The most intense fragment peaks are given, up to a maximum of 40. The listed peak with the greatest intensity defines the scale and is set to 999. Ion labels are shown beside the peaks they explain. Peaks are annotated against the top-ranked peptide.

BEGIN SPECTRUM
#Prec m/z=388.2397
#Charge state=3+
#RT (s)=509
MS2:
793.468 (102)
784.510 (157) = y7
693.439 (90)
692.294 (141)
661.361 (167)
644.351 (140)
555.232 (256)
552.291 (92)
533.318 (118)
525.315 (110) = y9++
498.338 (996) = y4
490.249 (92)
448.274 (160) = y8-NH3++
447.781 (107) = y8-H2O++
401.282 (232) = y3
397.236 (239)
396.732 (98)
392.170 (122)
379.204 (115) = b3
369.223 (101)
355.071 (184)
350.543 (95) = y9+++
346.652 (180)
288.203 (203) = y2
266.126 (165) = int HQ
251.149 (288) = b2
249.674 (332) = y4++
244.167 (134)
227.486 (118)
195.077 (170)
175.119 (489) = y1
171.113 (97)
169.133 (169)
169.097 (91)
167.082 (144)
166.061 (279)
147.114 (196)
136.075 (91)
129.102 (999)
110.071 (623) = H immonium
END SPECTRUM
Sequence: IHQGTKPILR (prob. 0.99)
Chemical formula: C52H91N17O13; Calculated monoisotopic mass: 1161.6982 Da; Share of listed intensity explained: 47%; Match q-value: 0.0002; Protein match: Calcium-activated chloride channel regulator 1 (CLCA1, F1MGZ5); Position in protein: 614-623; Stretches of unproven order: G4-K6

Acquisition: Species of origin: Bos taurus. Experimental condition: strain: Holstein; material: rumen epithelium. Peptides were generated by digestion with trypsin. Peptides were fragmented with HCD and the spectra were recorded on Q Exactive HF.